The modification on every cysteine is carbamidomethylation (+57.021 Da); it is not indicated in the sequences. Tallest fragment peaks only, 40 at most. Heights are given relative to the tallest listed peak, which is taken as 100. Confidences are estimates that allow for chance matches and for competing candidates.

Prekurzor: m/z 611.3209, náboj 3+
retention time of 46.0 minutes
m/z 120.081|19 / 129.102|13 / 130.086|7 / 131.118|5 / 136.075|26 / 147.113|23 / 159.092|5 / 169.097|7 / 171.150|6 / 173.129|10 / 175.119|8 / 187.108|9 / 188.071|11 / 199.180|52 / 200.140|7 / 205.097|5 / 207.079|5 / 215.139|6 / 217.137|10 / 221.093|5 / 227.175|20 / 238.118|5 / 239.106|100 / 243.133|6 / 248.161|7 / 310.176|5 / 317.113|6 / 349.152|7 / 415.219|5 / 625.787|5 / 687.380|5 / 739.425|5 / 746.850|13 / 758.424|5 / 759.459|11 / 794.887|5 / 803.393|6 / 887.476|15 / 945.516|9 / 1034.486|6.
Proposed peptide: LIIIETDHNAYTEATK
Conf.: very likely
Lower-ranked matches: n/a
Mods: none | Monoisotopic mass: 1830.9363 Da | Cleavages seen: 6 of 15 | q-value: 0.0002 | Species: Homo sapiens
Fragment matches: {"y1-H2O": 129.102, "y1-NH3": 130.086, "immonium Y": 136.075, "y1": 147.113, "a2": 199.180, "b2": 227.175, "y2": 248.161, "internal NAY": 349.152, "y11++": 625.787, "y13++": 746.850, "y14++": 803.393, "y9": 1034.486}

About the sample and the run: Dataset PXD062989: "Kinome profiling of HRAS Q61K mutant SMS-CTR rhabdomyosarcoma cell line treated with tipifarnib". This sample is of Homo sapiens origin. Sample details: strain: SMS-CTR; material: rhabdomyosarcoma cell line; genotype: HRAS Q61K mutant; extract: multiplexed kinase inhibitor bead enrichment. Protease: trypsin. Acquisition: HCD on Q Exactive HF.